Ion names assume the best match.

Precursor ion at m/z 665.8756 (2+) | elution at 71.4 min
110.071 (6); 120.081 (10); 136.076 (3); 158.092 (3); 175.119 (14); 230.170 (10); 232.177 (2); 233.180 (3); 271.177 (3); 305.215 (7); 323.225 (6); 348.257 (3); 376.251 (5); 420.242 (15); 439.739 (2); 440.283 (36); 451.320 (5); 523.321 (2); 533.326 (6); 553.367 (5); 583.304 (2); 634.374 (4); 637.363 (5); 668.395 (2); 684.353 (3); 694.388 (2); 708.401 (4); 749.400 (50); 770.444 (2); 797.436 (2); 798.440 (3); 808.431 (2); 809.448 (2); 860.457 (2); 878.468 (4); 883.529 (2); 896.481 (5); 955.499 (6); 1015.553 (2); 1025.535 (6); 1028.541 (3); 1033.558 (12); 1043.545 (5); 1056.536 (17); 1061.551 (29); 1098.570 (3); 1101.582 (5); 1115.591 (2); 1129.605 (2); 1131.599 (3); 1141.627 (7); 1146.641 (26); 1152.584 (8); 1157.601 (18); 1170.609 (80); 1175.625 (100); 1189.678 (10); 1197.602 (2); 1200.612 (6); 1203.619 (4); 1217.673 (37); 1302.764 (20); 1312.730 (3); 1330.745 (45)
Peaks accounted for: imm(F) at 120.081, y(1)-NH3 at 158.092, y(1) at 175.119, y(2)-NH3 at 271.177, intact tag at 305.215, a(1) at 348.257, b(1) at 376.251, b(2) at 523.321, b(3) at 637.363, y(6) at 694.388, b(4) at 708.401, y(7) at 808.431, b(5) at 809.448, b(6)-H2O at 878.468, b(6) at 896.481, y(8) at 955.499, a(7) at 1015.553, b(7)-H2O at 1025.535, b(7) at 1043.545, precursor at 1330.745
Candidate peptides:
#1 (+304.21)-AFNATSFLR - 0.90
PTMs: a TMTpro tag on the N-terminus
Elemental formula: C55[13C]7H96N14[15N]2O16
Bonds covered: 8 of 8
Protein match: Calcium/calmodulin-dependent protein kinase type 1B (Pnck, O70150)
Position in protein: 300-308
Observed mass: 1329.737 Da
Order taken from the database: none

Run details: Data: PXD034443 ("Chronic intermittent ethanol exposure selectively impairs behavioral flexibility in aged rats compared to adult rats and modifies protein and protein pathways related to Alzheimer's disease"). Taxonomy: Rattus norvegicus. The sample: material: hippocampus; time: young adult (8 weeks old at start); tmt mix: ethanol gavage and water gavage rats; fraction: 16. Enzyme used for proteolysis: trypsin. The mass spectrometer used for acquisition was Q Exactive HF.